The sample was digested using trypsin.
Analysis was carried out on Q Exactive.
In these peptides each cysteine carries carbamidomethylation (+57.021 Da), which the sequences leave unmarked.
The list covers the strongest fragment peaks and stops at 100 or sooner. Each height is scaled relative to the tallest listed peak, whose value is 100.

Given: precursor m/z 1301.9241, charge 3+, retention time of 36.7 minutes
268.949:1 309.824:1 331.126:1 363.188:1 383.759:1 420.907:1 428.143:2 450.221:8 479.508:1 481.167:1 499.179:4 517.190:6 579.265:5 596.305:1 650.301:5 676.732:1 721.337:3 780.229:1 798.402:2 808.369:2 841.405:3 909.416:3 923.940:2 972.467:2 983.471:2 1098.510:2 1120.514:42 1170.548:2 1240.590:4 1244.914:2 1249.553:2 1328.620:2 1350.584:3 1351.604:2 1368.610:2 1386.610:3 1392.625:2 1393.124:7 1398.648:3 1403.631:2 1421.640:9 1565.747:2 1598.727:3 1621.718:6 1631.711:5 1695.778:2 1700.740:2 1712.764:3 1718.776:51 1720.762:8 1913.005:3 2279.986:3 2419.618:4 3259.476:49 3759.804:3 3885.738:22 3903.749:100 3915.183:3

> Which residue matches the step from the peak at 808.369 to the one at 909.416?
The peaks are 101.047 apart, matching threonine (T) with residue mass 101.048.

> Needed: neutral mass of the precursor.
3902.750 Da, where the mass equals 3 times (m/z − 1.00728).

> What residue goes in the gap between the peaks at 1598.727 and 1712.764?
The match is asparagine (N): gap 114.037, residue mass 114.043.

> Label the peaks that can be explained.
363.19  y3 +SEK
450.22  y4 +S
579.27  y5 +E
650.30  y6 +A
721.34  y7 +A
808.37  y8 +S
909.42  y9 +T
1120.51  y11 +PN
1249.55  y12 +E
1421.64  y14 +AT
1621.72  y16 +AE
1718.78  y17 +P
923.94  y18^2 +K
1403.63  y28^2
3259.48  y32
331.13  b4
517.19  b6 +GE
841.41  b9 +KPV
1098.51  b11 +EQ
1240.59  b13 +AA
1398.65  b15 +SA
1598.73  b17 +AE
1712.76  b18 +N
1392.63  b28^2
499.18  b6-H2O
3903.75  parent
596.31  internal PVEQAA

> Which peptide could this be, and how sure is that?
GDASGEKPVEQAASAAENSEEKPAEATEPNTSAAESSEK (very high, 99%)

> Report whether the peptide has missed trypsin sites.
Zero missed sites.

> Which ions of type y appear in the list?
y3, y4, y5, y6, y7, y8, y9, y11, y12, y14, y16, y17, y18, y28 and y32.

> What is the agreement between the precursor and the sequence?
Computed m/z 1301.9211, giving +2.3 ppm error.

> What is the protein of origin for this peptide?
Large ribosomal subunit protein uL10 (rplJ, A0A0B7GYU5, Treponema phagedenis), residues 165 to 203.